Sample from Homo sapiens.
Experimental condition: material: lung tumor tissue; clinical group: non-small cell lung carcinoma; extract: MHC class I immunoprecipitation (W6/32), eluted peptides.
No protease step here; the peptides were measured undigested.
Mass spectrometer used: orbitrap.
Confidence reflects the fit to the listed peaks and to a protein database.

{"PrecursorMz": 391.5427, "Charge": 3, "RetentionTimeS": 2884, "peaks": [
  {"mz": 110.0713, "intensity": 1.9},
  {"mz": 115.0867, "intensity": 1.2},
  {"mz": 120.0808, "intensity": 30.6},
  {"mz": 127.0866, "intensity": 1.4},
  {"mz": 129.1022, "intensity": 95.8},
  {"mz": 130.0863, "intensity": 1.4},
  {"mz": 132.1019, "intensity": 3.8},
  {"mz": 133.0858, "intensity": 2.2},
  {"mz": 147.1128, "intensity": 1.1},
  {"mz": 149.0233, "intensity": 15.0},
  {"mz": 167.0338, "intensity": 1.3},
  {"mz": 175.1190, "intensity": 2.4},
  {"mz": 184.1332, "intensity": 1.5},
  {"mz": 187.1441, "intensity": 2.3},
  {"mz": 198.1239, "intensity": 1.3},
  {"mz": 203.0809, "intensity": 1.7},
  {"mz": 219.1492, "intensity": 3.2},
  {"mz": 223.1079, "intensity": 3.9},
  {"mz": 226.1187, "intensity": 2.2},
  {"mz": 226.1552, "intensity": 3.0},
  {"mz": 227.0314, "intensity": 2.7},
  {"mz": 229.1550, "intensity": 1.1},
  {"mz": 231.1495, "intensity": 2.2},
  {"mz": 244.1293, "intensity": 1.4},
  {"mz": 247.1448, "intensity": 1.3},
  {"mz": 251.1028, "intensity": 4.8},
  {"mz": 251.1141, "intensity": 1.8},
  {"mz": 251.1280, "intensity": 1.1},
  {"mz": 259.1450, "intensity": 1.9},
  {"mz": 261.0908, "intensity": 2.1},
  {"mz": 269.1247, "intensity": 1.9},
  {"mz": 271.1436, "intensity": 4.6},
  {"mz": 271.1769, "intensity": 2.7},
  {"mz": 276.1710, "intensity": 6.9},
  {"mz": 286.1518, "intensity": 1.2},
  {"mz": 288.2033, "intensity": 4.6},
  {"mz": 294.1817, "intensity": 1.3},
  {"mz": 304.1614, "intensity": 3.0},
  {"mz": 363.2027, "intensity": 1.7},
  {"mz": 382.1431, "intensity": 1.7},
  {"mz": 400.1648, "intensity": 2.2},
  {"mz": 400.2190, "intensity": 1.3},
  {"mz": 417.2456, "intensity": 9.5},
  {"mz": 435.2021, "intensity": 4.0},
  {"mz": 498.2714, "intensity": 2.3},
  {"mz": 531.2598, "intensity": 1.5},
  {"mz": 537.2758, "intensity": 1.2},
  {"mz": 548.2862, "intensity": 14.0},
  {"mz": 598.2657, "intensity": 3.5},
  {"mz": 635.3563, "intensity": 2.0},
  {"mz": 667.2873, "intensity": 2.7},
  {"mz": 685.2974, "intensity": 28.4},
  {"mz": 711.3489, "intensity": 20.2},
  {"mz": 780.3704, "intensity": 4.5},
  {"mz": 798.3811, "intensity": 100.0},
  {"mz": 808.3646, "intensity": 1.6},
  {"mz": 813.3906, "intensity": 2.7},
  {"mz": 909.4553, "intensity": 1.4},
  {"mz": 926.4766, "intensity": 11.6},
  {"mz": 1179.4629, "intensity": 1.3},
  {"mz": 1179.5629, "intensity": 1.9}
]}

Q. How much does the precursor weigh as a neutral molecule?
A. Multiplying (m/z − 1.00728) by 3 gives a neutral mass of 1171.606 Da.

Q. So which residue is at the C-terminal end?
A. L/I (leucine or isoleucine).

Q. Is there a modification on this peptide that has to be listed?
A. No.

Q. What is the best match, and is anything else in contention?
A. VFKSYMERL (99%)

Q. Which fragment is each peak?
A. immonium F 120.08 | y1 132.10 | a2 219.15 | int. SY-28 223.11 | b2 247.14 | int. SY 251.10 | int. ME 261.09 | y2-17 271.18 | int. FK 276.17 | int. ER 286.15 | y2 288.20 | int. FKS 363.20 | int. SYM 382.14 | y3-17 400.22 | y3 417.25 | y4-17 531.26 | y8^2 537.28 | y4 548.29 | y5 711.35 | y6-18 780.37 | y6 798.38 | y7-17 909.46 | y7 926.48